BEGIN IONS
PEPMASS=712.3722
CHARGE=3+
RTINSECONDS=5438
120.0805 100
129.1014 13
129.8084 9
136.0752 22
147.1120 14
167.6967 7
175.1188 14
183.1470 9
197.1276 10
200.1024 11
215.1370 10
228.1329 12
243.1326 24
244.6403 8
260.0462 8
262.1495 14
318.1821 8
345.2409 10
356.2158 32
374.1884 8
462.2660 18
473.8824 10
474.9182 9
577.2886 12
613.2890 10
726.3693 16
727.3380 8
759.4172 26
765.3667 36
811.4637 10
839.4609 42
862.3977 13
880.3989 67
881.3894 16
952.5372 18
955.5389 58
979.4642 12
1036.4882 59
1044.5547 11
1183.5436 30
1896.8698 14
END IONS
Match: LGAQAGDLILFGVDSTDTVSR
ID confidence: 99%
Other contenders: n/a
Mass error: +1.9 ppm; Intensity explained: 59%; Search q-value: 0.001; Protein match: Aminoacyl-transfer RNA synthetases class-II family profile domain-containing protein (AXG93_1913s1870, A0A176WL36); Organism: Marchantia polymorpha
Assignments: 120.0805 = imm(F), 175.1188 = y1, 200.1024 = internal-AQ, 262.1495 = y2, 318.1821 = internal-LFG, 374.1884 = y7-H2O^2, 462.2660 = y4, 577.2886 = y5, 613.2890 = b7, 726.3693 = b8, 765.3667 = y7, 811.4637 = a9, 839.4609 = b9, 862.3977 = y8-H2O, 880.3989 = y8, 952.5372 = b10, 979.4642 = y9, 1036.4882 = y10, 1183.5436 = y11

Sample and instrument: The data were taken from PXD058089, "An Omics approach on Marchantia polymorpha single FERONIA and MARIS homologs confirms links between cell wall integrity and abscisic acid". The sample material stems from Marchantia polymorpha. Sample details: run type: fraction series; material: thallus with rhizoids; pooled conditions: Tak-1, Tak-2, Mpfer-1, Mpmri-1; extract: strong cation exchange fractionation; fraction: SCX fraction 5. For digestion, trypsin was used. Precursors were fragmented using HCD; instrument: Q Exactive Plus.